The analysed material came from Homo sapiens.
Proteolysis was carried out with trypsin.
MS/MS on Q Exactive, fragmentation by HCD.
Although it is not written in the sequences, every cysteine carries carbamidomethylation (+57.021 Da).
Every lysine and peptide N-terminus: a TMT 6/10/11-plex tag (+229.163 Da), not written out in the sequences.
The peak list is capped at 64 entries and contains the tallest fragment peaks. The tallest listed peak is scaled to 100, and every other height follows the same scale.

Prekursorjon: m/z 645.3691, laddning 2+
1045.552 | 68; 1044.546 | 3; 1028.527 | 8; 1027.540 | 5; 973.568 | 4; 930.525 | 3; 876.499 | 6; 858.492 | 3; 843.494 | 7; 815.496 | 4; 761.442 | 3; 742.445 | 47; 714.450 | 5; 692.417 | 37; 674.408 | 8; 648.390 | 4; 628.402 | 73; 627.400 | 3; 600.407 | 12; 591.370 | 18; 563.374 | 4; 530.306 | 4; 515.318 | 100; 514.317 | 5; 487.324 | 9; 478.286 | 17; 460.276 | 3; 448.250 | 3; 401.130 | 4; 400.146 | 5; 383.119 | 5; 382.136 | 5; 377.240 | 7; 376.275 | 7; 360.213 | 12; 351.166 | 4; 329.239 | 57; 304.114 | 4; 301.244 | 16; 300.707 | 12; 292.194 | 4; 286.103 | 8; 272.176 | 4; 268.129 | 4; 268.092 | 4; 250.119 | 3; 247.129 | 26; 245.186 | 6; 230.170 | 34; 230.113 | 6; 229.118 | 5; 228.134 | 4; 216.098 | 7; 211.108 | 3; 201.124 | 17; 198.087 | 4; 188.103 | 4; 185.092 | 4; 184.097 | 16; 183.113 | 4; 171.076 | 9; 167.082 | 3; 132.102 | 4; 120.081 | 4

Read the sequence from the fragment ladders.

The neutral mass is 1288.724 Da for the 2+ precursor at m/z 645.3691.

y ions, from the C-terminus, starting at water plus a proton (19.018):
y1 132.102: +113.084 = L/I
y2 245.186: +113.084 = L/I
y3 360.213: +115.027 = D
What remains between the final y ion and the whole peptide (MH+)? 929.52 = an unresolved gap

b ions: N-terminus first, starting mass one proton (1.007):
b1 329.239: +328.232 = V with the terminal +229.16
b2 515.318: +186.079 = W
b3 628.402: +113.084 = L/I
b4 742.445: +114.043 = N
b5 843.494: +101.049 = T
b6 930.525: +87.031 = S
b7 1045.552: +115.027 = D
Final b -> MH+ less water: 226.17 = a mass that would fit L/I + L/I

With a calculated mass of 1288.723 Da, VWINTSDII is the matched peptide. The mass differences alone cannot distinguish L from I.

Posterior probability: 99%
Explained peaks: {"y1": 132.10, "int NT-28": 188.10, "int NT-18": 198.09, "int DI-28": 201.12, "int NT": 216.10, "int IN": 228.13, "int DI": 229.12, "tag ion": 230.17, "y2": 245.19, "int TSD-18": 286.10, "a1": 301.24, "int TSD": 304.11, "b1": 329.24, "y3": 360.21, "a2": 487.32, "b2": 515.32, "a3": 600.41, "b3": 628.40, "a4": 714.45, "b4": 742.45, "a5": 815.50, "b5": 843.49, "b6": 930.53, "b7-18": 1027.54, "b7-17": 1028.53, "b7": 1045.55}